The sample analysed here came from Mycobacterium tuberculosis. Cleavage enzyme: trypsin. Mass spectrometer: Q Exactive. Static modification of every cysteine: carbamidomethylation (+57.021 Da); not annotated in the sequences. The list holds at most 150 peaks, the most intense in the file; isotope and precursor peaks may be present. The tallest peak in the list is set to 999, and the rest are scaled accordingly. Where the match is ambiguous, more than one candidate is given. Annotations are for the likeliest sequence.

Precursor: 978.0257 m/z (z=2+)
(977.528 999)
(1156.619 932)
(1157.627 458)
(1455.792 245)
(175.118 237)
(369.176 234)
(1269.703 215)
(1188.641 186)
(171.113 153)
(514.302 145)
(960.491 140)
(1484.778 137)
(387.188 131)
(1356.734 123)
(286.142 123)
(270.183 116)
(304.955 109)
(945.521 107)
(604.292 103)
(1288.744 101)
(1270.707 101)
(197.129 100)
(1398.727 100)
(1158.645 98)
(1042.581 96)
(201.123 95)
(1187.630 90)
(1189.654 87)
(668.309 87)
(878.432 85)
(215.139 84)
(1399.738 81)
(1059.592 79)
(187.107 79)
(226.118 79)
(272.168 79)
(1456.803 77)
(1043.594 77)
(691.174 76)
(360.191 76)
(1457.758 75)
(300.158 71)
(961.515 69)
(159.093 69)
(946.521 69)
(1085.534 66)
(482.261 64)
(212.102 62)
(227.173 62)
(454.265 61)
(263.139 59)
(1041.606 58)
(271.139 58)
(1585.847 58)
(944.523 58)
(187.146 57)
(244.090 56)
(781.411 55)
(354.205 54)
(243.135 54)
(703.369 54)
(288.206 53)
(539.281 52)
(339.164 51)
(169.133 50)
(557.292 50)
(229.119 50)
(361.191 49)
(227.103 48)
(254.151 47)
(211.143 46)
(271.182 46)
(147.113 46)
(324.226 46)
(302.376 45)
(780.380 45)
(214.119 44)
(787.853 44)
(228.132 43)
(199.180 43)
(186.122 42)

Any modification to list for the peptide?
No, none to report.

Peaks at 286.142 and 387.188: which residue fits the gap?
A gap of 101.046 fits threonine (T), residue mass 101.048.

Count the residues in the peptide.
20 amino acid residues.

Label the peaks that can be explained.
175.118: y1 +R, 272.168: y2 +P, 604.292: y6, 703.369: y7 +V, 960.491: y10 +GSL, 1059.592: y11 +V, 1156.619: y12 +P, 1269.703: y13 +L, 1398.727: y14 +E, 1455.792: y15 +G, 286.142: b3 +DGL, 387.188: b4 +T, 557.292: b6 +LG, 369.176: b4-H2O, 482.261: b5-H2O, 539.281: b6-H2O, 781.411: b8-H2O, 254.151: internal PVG, 270.183: internal LVG, 454.265: internal PVGSL, 1157.627: y12 isotope, 1270.707: y13 isotope, 1399.738: y14 isotope, 1456.803: y15 isotope

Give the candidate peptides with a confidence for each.
DGLTLGELPVGSLVGTSSPR
Chance of being right: 99%

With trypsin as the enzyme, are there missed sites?
No site was missed.

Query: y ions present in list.
y1, y2, y6, y7, y10, y11, y12, y13, y14 and y15.

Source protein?
Porphobilinogen deaminase (hemC, P9WMP3), residues 104 to 123.